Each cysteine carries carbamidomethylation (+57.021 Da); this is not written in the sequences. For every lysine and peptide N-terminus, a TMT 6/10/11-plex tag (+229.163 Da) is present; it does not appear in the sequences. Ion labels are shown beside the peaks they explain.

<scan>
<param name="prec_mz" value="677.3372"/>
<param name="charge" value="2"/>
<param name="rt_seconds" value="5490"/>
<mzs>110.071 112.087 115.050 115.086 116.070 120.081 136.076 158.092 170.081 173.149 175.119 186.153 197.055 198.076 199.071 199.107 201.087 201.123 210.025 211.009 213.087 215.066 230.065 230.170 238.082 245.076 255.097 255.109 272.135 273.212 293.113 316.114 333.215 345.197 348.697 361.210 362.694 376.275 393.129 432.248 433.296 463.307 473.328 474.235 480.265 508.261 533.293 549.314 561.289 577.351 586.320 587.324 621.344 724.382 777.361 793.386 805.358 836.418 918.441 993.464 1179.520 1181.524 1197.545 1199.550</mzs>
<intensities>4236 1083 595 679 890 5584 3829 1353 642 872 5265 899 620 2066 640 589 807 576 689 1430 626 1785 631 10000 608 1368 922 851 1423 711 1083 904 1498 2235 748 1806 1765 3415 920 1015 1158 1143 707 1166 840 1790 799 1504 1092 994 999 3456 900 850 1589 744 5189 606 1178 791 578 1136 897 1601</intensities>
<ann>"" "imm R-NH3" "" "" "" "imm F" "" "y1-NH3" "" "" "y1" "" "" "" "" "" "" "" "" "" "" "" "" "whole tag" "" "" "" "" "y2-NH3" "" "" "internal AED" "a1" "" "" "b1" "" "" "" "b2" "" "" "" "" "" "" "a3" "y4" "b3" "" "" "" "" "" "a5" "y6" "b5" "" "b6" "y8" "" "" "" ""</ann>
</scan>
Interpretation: MAEDELFNR, very strong
Modifications: only the fixed ones
Chemical formula: C55[13C]4H93N14[15N]O19S
Theoretical neutral mass: 1352.6597 Da
Precursor error: +0.1 ppm
Explained intensity: 43%
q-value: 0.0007
Species: Homo sapiens

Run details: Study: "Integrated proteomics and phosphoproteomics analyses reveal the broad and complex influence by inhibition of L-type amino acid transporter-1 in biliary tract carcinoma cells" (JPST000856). The sample was prepared from Homo sapiens. Experimental condition: strain: HuCCT1; material: biliary tract cancer cells; extract: whole proteome. Digestion protease: trypsin. Instrument used: Q Exactive.